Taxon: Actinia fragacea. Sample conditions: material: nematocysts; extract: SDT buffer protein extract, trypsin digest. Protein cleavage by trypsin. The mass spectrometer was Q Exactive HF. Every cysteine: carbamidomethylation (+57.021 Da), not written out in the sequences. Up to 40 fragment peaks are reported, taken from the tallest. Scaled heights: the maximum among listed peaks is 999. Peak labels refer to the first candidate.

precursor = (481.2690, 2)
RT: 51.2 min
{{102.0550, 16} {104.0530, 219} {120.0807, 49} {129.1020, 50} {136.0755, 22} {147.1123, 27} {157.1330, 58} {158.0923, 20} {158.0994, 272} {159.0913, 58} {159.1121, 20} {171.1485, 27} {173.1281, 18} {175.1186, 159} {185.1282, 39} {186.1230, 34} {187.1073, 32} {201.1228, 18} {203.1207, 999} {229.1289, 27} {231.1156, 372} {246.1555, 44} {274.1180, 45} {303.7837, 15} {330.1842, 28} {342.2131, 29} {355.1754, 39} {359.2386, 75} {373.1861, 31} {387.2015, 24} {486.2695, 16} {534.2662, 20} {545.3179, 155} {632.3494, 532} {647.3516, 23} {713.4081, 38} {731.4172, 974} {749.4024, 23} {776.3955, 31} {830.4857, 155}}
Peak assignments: 203.1207 (a2); 731.4172 (y6); 632.3494 (y5); 231.1156 (b2); 104.0530 (imm M); 175.1186 (y1); 545.3179 (y4); 830.4857 (y7); 359.2386 (y3); 157.1330 (int. IA-CO); 159.0913 (imm W); 274.1180 (int. SW); 246.1555 (y2); 355.1754 (int. VSW-H2O); 185.1282 (int. IA); 713.4081 (y6-H2O); 187.1073 (int. VS); 373.1861 (int. VSW); 342.2131 (y3-NH3); 330.1842 (b3); 229.1289 (y2-NH3); 387.2015 (int. SWI); 158.0923 (y1-NH3); 159.1121 (int. VS-CO); 486.2695 (int. VSWI)
Peptide call: MVVSWIAR [near certain]
Modified residues: none
Molecular formula: C44H72N12O10S
Monoisotopic mass: 960.5215 Da
Precursor error: +2.0 ppm
Bonds covered: 7 of 7
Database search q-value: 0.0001
Precursor neutral mass: 960.523 Da
Order not fixed by the main ion series: none